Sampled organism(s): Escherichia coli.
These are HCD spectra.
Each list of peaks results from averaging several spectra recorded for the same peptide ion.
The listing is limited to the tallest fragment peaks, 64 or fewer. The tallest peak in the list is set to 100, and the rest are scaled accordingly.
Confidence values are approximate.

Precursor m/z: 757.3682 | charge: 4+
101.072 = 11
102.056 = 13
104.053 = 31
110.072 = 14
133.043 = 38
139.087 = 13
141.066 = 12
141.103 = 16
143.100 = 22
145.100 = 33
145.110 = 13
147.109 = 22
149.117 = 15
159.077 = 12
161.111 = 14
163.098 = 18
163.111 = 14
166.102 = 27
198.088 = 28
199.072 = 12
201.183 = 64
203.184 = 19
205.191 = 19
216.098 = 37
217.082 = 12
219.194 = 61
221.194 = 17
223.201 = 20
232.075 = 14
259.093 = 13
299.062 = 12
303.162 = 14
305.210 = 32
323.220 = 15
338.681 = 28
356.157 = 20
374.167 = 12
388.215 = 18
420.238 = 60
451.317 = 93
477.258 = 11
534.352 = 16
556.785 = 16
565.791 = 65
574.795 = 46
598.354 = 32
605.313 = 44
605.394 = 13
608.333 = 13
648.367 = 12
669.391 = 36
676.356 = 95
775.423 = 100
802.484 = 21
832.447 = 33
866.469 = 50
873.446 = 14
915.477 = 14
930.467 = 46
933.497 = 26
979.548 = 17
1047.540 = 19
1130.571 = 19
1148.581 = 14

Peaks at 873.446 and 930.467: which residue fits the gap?
With a residue mass of 57.021, glycine (G) matches the gap of 57.021.

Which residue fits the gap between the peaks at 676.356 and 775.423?
For a gap of 99.067, the match is valine (V), with residue mass 99.068.

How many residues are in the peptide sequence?
The peptide is 24 residues long.

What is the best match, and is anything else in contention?
[iTRAQ8plex]-N[Deamidated]GQAVGTNTIGSSEAC[Carbamidomethyl]MLGGM[Oxidation]AM[Oxidation]K[iTRAQ8plex] 0.99

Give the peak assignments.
[(101.072, "immonium Q"), (102.056, "immonium E"), (104.053, "immonium M"), (133.043, "immonium C(cam)"), (305.210, "intact tag"), (374.167, "int. GTNT"), (420.238, "b1"), (451.317, "y1"), (477.258, "b2"), (534.352, "y2-CH4SO"), (598.354, "y2"), (605.313, "b3"), (605.394, "y3-CH4SO"), (648.367, "a4"), (669.391, "y3"), (676.356, "b4"), (775.423, "b5"), (832.447, "b6"), (866.469, "y6-CH4SO"), (873.446, "y5"), (915.477, "b7-H2O"), (930.467, "y6"), (933.497, "b7"), (979.548, "y7-CH4SO"), (1047.540, "b8"), (1130.571, "b9-H2O"), (1148.581, "b9")]